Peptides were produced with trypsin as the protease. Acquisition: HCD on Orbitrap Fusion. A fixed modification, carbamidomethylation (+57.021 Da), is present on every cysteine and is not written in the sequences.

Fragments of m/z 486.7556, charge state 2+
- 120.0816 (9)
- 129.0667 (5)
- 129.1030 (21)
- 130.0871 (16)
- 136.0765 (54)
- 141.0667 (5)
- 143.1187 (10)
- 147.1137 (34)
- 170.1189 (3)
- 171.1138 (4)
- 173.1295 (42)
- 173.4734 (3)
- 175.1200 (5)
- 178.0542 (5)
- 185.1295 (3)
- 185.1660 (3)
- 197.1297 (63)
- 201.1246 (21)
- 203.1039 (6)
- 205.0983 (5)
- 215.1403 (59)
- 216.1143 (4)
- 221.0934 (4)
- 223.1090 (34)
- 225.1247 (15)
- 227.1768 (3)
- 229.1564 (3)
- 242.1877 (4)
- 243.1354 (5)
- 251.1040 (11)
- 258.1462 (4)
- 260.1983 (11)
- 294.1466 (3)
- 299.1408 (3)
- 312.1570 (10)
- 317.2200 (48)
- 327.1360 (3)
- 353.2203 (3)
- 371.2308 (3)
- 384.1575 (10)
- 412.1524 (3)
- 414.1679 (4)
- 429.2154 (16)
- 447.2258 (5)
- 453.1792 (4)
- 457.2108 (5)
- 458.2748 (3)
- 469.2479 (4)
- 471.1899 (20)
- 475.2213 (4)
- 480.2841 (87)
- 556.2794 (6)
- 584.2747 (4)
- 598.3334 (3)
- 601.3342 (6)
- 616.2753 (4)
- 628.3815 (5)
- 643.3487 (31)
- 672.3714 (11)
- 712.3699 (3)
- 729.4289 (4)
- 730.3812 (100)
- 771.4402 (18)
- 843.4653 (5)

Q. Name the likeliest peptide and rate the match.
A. ELSYYGIK
ID confidence: confident, 99%

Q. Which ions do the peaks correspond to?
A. 129.1030 -> y1-H2O+; 130.0871 -> y1-NH3+; 136.0765 -> immonium Y; 143.1187 -> int(GI-CO); 147.1137 -> y1+; 171.1138 -> int(GI); 215.1403 -> a2+; 221.0934 -> int(YG); 223.1090 -> int(SY-CO); 225.1247 -> b2-H2O+; 242.1877 -> y2-H2O+; 243.1354 -> b2+; 251.1040 -> int(SY); 260.1983 -> y2+; 299.1408 -> int(YY-CO); 312.1570 -> b3-H2O+; 317.2200 -> y3+; 327.1360 -> int(YY); 384.1575 -> int(YYG); 414.1679 -> int(SYY); 471.1899 -> int(SYYG); 475.2213 -> b4-H2O+; 480.2841 -> y4+; 643.3487 -> y5+; 712.3699 -> y6-H2O+; 730.3812 -> y6+; 843.4653 -> y7+
Probable co-eluting peptide: SIVADPLTR, 2+, precursor 486.28. Ions: 175.1200 -> y1+; 201.1246 -> b2+; 371.2308 -> b4+; 601.3342 -> y5+; 672.3714 -> y6+; 771.4402 -> y7+